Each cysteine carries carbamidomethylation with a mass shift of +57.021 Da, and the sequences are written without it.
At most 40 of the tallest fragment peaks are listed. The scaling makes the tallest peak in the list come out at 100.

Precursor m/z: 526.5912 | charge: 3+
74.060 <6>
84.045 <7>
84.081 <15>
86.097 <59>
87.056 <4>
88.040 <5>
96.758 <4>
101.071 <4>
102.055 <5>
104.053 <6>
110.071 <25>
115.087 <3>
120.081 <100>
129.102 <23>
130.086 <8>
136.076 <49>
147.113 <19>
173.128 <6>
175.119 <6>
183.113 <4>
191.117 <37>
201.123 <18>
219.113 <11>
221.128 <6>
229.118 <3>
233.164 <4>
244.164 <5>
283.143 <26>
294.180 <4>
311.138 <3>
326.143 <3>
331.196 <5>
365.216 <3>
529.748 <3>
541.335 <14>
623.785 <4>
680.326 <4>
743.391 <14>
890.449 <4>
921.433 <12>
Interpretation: AFLSTHPNTEDAFK
Reliability: high, 99%
Modified residues: none | Calculated monoisotopic mass: 1576.7522 Da | Mass error: -0.3 ppm | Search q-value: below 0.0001 | Protein: non-specific serine/threonine protein kinase (TRIADDRAFT_24075, B3RV43) | Residues: 181-194 | Neutral mass: 1576.752 Da | Order taken from the database: A1-F2, S4-T5, P7-D11
Explained peaks: 74.060 [y1^2+], 84.045 [Imm-E-H2O], 84.081 [Imm-K-NH3], 86.097 [Imm-L/I], 87.056 [Imm-N], 88.040 [Imm-D], 102.055 [Imm-E], 110.071 [Imm-H], 120.081 [Imm-F], 129.102 [y1-H2O], 130.086 [y1-NH3], 147.113 [y1], 173.128 [int. LS-CO], 183.113 [y3^2+], 191.117 [a2], 201.123 [int. LS], 219.113 [b2], 294.180 [y2], 326.143 [int. STH], 365.216 [y3], 529.748 [y9^2+], 623.785 [y11^2+], 680.326 [y12^2+], 921.433 [y8]

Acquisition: The analysed material came from Trichoplax sp. H2. The sample: material: whole animals. Peptides were generated by digestion with trypsin. MS2 spectra: HCD, acquired on Q Exactive.